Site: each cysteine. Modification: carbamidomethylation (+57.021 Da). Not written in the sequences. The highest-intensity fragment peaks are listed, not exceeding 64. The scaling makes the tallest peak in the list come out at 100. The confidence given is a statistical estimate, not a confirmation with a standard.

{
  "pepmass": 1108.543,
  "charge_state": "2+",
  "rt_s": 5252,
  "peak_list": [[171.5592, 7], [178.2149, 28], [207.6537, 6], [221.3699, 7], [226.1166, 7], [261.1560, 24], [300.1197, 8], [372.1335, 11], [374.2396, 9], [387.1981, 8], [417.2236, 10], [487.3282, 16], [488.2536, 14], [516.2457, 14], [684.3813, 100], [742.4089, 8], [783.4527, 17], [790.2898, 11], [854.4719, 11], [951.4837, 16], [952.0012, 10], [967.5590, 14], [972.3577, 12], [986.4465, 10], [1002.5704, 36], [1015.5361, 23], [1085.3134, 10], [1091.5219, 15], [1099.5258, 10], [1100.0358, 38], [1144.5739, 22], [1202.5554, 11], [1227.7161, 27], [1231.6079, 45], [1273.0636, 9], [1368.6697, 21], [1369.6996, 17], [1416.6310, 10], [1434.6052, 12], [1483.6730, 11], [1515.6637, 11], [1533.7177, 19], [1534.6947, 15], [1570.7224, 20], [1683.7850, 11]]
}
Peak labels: 261.1560 is y2, 372.1335 is int. PCN, 374.2396 is y3, 487.3282 is y4, 516.2457 is int. PGVFD, 972.3577 is b9-NH3, 1002.5704 is y9, 1099.5258 is precursor-H2O++, 1100.0358 is precursor-NH3++, 1227.7161 is y11
Possible sequences:
* QATEGPCNMPKPGVFDLINK, highly likely, 90%
Modified residues: only the fixed ones
Calculated monoisotopic mass: 2215.0766 Da
Intensity explained: 26%
Backbone bonds with an ion: 5 of 19
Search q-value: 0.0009
From protein: Enoyl-CoA delta isomerase 2 (ECI2, O75521)
Position in protein: 71-90
Order not fixed by the main ion series: Q1-M9, P10-K11, P12-D16, N19-K20
Probable co-eluting peptide: GFSLELSDHSETMVPVAGQGR (2+, m/z 1109.03): 417.2236 is y4, 684.3813 is y7, 783.4527 is y8, 1015.5361 is y10, 1368.6697 is y13

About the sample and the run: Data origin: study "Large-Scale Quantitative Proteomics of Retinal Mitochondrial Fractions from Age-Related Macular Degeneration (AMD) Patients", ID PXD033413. Origin (species): Homo sapiens. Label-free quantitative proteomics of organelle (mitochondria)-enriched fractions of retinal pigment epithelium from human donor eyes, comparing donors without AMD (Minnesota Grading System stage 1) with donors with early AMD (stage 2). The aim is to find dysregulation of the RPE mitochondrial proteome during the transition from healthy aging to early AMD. Peptides were generated by digestion with trypsin. Acquisition was done on Orbitrap Fusion Lumos.